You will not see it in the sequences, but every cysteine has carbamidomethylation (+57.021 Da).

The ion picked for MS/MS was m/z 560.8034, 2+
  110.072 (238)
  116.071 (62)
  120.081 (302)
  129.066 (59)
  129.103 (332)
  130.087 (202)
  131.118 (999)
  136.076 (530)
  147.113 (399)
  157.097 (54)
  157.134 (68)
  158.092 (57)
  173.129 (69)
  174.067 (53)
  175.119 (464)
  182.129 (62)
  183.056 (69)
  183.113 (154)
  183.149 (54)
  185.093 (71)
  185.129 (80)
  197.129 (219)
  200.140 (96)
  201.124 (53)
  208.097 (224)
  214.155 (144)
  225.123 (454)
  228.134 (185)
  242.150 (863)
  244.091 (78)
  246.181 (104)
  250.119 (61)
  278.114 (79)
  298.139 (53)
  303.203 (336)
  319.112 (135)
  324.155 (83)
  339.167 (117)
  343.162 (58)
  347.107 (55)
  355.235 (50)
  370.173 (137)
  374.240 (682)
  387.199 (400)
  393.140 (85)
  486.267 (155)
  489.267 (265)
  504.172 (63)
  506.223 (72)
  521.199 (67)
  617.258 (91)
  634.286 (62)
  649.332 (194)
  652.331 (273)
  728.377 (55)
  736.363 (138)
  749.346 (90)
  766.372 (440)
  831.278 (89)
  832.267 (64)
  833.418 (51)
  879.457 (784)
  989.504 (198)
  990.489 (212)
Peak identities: 129.07: int(AG) | 129.10: y1-H2O | 130.09: y1-NH3 | 136.08: Imm-Y | 147.11: y1 | 157.10: int(GV) | 200.14: int(LN-CO) | 214.16: a2 | 225.12: b2-NH3 | 228.13: int(LN) | 242.15: b2 | 244.09: int(DAG) | 246.18: y2 | 250.12: int(NY-CO) | 278.11: int(NY) | 303.20: y3 | 343.16: int(DAGV) | 355.24: b3 | 374.24: y4 | 393.14: int(NYD) | 489.27: y5 | 506.22: int(LNYD) | 652.33: y6 | 749.35: y7-NH3 | 766.37: y7 | 879.46: y8 | 989.50: y9-H2O | 990.49: y9-NH3
Match: LQLNYDAGVK (99%)
Molecular formula: C50H81N13O16
Intensity explained: 58%
Observed mass: 1119.592 Da
Residues whose order the peaks leave open: L1-Q2

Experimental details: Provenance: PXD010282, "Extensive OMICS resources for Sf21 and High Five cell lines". Species listed for the study: Spodoptera frugiperda and Trichoplusia ni. Sample conditions: strain: Sf21; material: cells; extract: tryptic peptides, high pH reversed-phase prefractionated; method: MaxQuant Andromeda peak list, HCD FTMS. Protein digestion was performed with trypsin. Where isotope peaks gave a fragment's charge, it was converted to its singly charged m/z.